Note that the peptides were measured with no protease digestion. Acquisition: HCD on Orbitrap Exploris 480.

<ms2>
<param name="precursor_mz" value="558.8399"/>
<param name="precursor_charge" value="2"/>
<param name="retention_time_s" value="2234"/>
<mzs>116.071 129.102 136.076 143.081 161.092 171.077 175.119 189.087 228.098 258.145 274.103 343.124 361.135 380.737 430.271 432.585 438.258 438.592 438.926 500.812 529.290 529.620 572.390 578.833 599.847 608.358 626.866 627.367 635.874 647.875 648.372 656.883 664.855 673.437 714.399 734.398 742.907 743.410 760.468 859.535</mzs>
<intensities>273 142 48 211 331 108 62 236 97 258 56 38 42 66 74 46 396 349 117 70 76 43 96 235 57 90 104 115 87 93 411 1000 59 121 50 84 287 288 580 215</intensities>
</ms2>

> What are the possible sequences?
SGLVSTGLKVR - almost certain, 99%

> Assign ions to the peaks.
y1 = 175.119, y5 = 572.390, y6 = 673.437, y7 = 760.468, y7(2+) = 380.737, y8 = 859.535, y8(2+) = 430.271, b3 = 258.145

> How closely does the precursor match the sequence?
The deviation from the calculated m/z of 558.8404 is -0.9 ppm.

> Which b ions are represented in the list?
b3.